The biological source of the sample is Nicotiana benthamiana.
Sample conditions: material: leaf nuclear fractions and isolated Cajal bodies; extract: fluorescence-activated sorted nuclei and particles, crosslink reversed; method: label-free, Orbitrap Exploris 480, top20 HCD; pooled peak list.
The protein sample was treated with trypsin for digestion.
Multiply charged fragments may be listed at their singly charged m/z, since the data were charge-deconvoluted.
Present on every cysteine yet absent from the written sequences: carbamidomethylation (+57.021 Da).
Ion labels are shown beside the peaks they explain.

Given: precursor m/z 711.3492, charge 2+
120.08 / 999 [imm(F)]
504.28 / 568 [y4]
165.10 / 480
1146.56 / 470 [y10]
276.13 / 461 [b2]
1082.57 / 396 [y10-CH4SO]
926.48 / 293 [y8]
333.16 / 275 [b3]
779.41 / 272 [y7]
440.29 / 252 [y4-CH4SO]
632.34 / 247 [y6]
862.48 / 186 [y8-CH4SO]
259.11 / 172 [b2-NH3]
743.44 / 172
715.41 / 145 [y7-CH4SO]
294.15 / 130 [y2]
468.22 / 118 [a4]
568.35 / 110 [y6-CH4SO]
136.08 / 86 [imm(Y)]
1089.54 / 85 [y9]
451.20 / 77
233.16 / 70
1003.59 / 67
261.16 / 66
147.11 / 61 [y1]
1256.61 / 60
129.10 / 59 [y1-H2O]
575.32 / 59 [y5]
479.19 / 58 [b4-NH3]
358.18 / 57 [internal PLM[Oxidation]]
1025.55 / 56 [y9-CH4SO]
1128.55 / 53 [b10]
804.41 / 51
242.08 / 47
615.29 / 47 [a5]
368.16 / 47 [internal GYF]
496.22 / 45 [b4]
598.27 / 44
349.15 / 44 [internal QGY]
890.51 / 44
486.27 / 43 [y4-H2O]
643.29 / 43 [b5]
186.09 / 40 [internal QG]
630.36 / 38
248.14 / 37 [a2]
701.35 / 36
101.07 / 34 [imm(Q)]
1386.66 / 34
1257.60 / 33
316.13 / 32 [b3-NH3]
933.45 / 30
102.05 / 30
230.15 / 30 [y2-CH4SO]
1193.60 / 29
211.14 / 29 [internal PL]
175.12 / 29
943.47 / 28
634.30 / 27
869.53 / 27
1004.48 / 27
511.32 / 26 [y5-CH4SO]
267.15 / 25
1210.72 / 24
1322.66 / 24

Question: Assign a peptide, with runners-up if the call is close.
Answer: {"FQGYFFGAPLM[Oxidation]K": "99%"}

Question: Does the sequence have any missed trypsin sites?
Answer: Zero.

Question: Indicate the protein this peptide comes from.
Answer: RNA helicase (LOC104224708, A0A1U7W7U4, Nicotiana sylvestris), residues 224 to 235 (shared; other genes: 2).

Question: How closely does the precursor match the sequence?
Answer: A theoretical m/z of 711.3497 puts the error at -0.8 ppm.

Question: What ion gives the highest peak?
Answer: The ion imm(F) accounts for m/z 120.08: the immonium ion of phenylalanine.